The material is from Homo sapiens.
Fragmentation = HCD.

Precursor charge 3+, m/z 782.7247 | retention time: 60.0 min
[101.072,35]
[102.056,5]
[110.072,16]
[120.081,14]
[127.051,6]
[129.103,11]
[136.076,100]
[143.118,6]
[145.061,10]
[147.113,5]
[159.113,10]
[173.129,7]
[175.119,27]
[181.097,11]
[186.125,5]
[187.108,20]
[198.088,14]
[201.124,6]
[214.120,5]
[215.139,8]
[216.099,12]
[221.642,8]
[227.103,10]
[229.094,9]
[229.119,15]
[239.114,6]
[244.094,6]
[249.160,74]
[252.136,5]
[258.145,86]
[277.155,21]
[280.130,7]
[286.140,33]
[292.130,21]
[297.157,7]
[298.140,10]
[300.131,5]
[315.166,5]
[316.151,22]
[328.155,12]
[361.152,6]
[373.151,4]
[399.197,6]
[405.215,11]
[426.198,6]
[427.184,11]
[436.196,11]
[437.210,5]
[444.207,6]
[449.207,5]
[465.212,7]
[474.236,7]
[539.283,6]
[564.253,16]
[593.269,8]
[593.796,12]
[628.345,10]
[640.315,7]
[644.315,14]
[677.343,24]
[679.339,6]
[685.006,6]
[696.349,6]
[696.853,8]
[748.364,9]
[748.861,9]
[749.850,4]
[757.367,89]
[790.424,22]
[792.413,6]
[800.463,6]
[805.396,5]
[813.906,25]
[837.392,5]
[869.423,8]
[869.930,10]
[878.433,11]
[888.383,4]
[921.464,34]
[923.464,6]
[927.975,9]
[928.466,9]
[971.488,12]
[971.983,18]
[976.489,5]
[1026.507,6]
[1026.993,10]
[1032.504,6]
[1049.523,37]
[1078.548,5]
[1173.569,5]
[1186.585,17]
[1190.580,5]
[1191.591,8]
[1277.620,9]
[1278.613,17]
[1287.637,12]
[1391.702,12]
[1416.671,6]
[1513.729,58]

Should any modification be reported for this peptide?
Yes: carbamidomethylation on C18.

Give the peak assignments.
y1 +R = 175.12 | y3 +TC(+57.02) = 436.20 | y4 +Q = 564.25 | y5 +L = 677.34 | y6 +L = 790.42 | y7 +M = 921.46 | y8 +Q = 1049.52 | y9 +H = 1186.59 | y9++ = 593.80 | y10 +T = 1287.64 | y10++ = 644.32 | y11 +E = 1416.67 | y12 +P = 1513.73 | y12++ = 757.37 | y13++ +L = 813.91 | y14++ +E = 878.43 | y15++ +V = 927.98 | y16++ +S = 971.49 | b2 +IY = 277.16 | b3 +Q = 405.22 | y8-NH3 = 1032.50 | y12-H2O++ = 748.36 | y12-NH3++ = 748.86 | y13-NH3++ = 805.40 | y14-H2O++ = 869.42 | y14-NH3++ = 869.93 | y17-H2O++ = 1026.51 | y17-NH3++ = 1026.99 | b4-H2O = 474.24 | b11-H2O++ = 640.32 | a2 = 249.16 | int SV-CO = 159.11 | int SV = 187.11 | int QS-H2O = 198.09 | int VE-CO = 201.12 | int QS = 216.10 | int PE = 227.10 | int VE = 229.12 | int TH = 239.11 | int YQ = 292.13 | int QSV-H2O = 297.16 | int SVE-H2O = 298.14 | int QSV = 315.17 | int SVE = 316.15 | int QSVE = 444.21 | int PETH = 465.21 | int PETHQ = 593.27 | immonium Q = 101.07 | immonium E = 102.06 | immonium H = 110.07 | immonium Y = 136.08 | y16++ M+1 = 971.98

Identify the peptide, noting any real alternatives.
IYQSVELPETHQMLLQTC(+57.02)R
Chance of being right: 0.99

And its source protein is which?
Short-chain specific acyl-CoA dehydrogenase, mitochondrial (ACADS, P16219), residues 28 to 46.